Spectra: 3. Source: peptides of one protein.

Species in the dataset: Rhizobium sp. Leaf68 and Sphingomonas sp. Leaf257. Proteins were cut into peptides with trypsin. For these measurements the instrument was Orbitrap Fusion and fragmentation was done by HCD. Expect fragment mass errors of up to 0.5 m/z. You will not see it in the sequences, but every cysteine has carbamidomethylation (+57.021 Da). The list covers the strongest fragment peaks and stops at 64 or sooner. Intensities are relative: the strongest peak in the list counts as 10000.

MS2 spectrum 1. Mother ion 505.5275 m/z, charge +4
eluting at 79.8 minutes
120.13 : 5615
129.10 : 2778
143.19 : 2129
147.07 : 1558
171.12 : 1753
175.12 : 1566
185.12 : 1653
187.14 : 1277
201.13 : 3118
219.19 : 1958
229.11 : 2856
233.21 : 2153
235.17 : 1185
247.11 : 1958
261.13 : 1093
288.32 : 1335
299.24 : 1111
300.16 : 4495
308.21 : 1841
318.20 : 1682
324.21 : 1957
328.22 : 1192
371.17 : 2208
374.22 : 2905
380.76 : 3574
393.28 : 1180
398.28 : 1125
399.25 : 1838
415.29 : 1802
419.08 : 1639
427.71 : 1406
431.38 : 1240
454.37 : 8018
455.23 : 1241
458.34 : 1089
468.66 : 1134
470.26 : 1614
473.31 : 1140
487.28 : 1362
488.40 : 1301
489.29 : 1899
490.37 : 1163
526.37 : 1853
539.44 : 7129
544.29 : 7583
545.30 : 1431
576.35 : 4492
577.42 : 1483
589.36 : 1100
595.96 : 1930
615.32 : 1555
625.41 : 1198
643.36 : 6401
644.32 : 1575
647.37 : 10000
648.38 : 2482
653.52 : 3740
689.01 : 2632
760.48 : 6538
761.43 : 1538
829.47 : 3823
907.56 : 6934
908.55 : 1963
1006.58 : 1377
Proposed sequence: AGKASEVADLAVFLASDKAR
Certainty: very high
Peak annotations: 175.12 = y(1), 374.22 = y(3), 489.29 = y(4), 576.35 = y(5), 647.37 = y(6), 324.21 = y(6)^2, 760.48 = y(7), 380.76 = y(7)^2, 907.56 = y(8), 454.37 = y(8)^2, 1006.58 = y(9), 539.44 = y(10)^2, 595.96 = y(11)^2, 653.52 = y(12)^2, 689.01 = y(13)^2, 129.10 = b(2), 328.22 = b(4), 415.29 = b(5), 544.29 = b(6), 643.36 = b(7), 829.47 = b(9), 398.28 = b(5)-NH3, 625.41 = b(7)-H2O, 229.11 = y(2)-NH3 or a(3), 120.13 = immonium F, 545.30 = b(6) iso1, 577.42 = y(5) iso1, 644.32 = b(7) iso1, 648.38 = y(6) iso1, 761.43 = y(7) iso1, 908.55 = y(8) iso1

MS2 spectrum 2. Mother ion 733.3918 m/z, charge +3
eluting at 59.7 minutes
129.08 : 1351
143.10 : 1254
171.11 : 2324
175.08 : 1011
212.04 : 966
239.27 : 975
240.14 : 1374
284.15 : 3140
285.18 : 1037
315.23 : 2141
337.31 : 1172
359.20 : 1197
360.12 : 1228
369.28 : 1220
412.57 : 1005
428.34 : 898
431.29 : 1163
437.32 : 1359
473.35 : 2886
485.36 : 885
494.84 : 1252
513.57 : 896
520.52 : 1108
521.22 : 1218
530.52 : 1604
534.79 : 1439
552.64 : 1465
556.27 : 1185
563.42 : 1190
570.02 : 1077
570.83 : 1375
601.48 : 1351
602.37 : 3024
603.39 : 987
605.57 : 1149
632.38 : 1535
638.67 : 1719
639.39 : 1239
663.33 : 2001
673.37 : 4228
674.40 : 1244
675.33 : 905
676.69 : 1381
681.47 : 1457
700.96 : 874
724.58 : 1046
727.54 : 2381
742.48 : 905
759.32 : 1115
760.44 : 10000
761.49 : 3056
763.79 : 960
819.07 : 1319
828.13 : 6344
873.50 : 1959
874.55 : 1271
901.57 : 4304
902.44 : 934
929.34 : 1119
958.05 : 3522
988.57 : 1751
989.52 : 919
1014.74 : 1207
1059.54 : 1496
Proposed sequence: VAILFHSDQGAADISAEAVRK
Certainty: very high
Peak annotations: 473.35 = y(4), 602.37 = y(5), 673.37 = y(6), 337.31 = y(6)^2, 760.44 = y(7), 873.50 = y(8), 437.32 = y(8)^2, 988.57 = y(9), 494.84 = y(9)^2, 1059.54 = y(10), 530.52 = y(10)^2, 759.32 = y(15)^2, 828.13 = y(16)^2, 901.57 = y(17)^2, 958.05 = y(18)^2, 1014.74 = y(19)^2, 171.11 = b(2), 284.15 = b(3), 681.47 = b(6), 534.79 = b(10)^2, 129.08 = y(1)-H2O, 143.10 = a(2), 369.28 = a(4), 663.33 = b(13)^2 or b(6)-H2O, 727.54 = precursor-H2O^3, 603.39 = y(5) iso1, 674.40 = y(6) iso1, 761.49 = y(7) iso1, 874.55 = y(8) iso1, 989.52 = y(9) iso1

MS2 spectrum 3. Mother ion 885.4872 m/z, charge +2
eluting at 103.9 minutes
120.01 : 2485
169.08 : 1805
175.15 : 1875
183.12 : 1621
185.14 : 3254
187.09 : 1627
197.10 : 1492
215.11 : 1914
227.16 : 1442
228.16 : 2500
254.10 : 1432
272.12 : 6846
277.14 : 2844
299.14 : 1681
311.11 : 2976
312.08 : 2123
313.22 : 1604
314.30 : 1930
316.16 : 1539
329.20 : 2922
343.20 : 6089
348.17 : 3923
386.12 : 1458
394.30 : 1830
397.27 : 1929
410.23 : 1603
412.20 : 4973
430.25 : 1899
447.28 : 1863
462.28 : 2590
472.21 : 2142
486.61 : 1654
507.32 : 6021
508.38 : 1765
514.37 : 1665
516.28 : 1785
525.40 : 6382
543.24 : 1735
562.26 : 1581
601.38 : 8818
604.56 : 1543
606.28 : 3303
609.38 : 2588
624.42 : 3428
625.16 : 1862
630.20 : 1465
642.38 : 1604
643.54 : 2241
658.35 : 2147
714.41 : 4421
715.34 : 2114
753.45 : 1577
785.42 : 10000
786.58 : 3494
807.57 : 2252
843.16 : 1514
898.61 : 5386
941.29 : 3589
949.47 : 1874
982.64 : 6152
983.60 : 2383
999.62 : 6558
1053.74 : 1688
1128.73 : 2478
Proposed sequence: GGLTTLVETLAIEEAPR
Certainty: very high
Peak annotations: 175.15 = y(1), 272.12 = y(2), 343.20 = y(3), 472.21 = y(4), 601.38 = y(5), 714.41 = y(6), 785.42 = y(7), 898.61 = y(8), 999.62 = y(9), 1128.73 = y(10), 228.16 = b(3), 329.20 = b(4), 430.25 = b(5), 543.24 = b(6), 642.38 = b(7), 254.10 = y(2)-H2O, 311.11 = b(4)-H2O, 412.20 = b(5)-H2O, 525.40 = b(6)-H2O, 624.42 = b(7)-H2O, 753.45 = b(8)-H2O, 715.34 = y(6) iso1, 786.58 = y(7) iso1

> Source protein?
SDR family oxidoreductase (N4G62_12520, A0ABU5LSE0, Sphingomonas sanguinis).

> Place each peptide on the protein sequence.
VAILFHSDQGAADISAEAVRK (30-50), GGLTTLVETLAIEEAPR (160-176), AGKASEVADLAVFLASDKAR (215-234).

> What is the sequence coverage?
23%, that is 58 of 255 residues.